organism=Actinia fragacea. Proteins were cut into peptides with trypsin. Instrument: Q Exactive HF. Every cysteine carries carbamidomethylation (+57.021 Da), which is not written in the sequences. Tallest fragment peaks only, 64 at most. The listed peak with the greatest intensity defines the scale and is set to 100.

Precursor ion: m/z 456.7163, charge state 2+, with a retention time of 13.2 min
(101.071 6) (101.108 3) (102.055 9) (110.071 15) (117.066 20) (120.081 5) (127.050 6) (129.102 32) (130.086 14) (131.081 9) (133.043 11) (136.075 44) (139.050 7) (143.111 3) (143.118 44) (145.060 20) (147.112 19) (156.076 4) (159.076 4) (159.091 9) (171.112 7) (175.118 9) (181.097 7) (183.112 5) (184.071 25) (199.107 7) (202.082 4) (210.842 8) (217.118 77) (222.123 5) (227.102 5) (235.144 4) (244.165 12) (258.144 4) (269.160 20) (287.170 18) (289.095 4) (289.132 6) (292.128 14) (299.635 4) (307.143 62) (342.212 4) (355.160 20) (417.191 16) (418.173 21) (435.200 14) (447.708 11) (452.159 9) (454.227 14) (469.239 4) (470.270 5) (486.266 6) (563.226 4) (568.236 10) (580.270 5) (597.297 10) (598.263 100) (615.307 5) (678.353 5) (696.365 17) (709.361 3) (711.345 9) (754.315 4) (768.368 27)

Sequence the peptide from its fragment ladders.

At charge 2+, a precursor m/z of 456.7163 gives a neutral mass of 911.418 Da.

y ladder, read from the C-terminal end, beginning with water plus a proton (19.018):
y1 147.112: +128.094 = K
y2 307.143: +160.031 = C(+57.02)
y3 435.200: +128.057 = Q
y4 598.263: +163.063 = Y
y5 711.345: +113.082 = L/I
y6 768.368: +57.023 = G
Going from the last y ion to the whole peptide (MH+): 144.06 = a gap that could be G + S

The b series goes from the N-terminus, and its starting value is a proton (1.007):
b2 145.060: +144.053 = a gap that could be G + S
b3 202.082: +57.022 = G

These singly charged ions give only part of the sequence: <144.053>GLYQCK. L stands for leucine or isoleucine, which have the same mass.

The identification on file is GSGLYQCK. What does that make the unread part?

GS weighs 144.053, for the gap of 144.053.
Total: 911.417 Da calculated, 911.418 Da from the precursor.

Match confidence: 99%
What each peak is: 147.112 y1, 307.143 y2, 435.200 y3, 598.263 y4, 299.635 y4^2, 711.345 y5, 768.368 y6, 145.060 b2, 202.082 b3, 129.102 y1-18, 130.086 y1-17, 289.132 y2-18, 417.191 y3-18, 418.173 y3-17, 127.050 b2-18, 184.071 b3-18, 117.066 a2, 447.708 p-18^2, 143.118 GL-28 internal, 171.112 GL internal, 258.144 SGL internal, 289.095 QC internal, 292.128 YQ internal, 452.159 YQC internal, 101.071 immonium Q, 101.108 immonium K, 133.043 immonium C(cam), 136.075 immonium Y